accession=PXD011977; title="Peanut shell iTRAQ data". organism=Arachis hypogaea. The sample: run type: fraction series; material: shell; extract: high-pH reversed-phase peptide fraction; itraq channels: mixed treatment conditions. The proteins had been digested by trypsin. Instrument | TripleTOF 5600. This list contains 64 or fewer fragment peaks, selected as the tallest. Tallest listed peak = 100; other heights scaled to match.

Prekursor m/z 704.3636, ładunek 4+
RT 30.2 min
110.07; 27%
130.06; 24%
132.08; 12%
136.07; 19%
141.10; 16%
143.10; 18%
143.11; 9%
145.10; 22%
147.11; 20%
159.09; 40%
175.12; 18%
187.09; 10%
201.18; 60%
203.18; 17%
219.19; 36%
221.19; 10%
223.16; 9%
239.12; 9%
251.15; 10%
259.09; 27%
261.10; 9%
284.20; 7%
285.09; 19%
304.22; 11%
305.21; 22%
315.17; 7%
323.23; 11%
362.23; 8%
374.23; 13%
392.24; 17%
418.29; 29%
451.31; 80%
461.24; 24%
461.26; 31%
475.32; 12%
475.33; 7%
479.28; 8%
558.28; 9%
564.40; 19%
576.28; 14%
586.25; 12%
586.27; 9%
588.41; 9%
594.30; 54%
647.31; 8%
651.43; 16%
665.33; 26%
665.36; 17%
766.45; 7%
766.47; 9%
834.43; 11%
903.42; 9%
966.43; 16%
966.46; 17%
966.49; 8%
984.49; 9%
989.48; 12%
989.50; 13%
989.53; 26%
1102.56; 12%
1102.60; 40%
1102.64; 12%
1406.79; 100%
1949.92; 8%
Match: [iTRAQ8plex]-SSN[Deamidated]AWDPSYTHIGIDVN[Deamidated]SIK[iTRAQ8plex]
Chance of being right: 0.95
Lower-ranked matches: nothing close
PTMs: an iTRAQ 8-plex tag on the N-terminus, deamidation on N3, deamidation on N17 and an iTRAQ 8-plex tag on K20 | Molecular formula: C111[13C]14H192N30[15N]2O41 | Calculated mass: 2813.4333 Da | Matched intensity: 34% | Residues the ladder does not order: W5-D6, P7-D15
Assignments: y1 (451.31), b3 (594.30), imm. W (159.09), b2-H2O (461.26), imm. H (110.07), b4 (665.33), intact tag (305.21), imm. Y (136.07), y2 (564.40), b6 (966.46), b1 (392.24), y3 (651.43), y17-NH3++ (1102.56), y4 (766.47), b2 (479.28), b15 (1949.92), internal-IGI (284.20)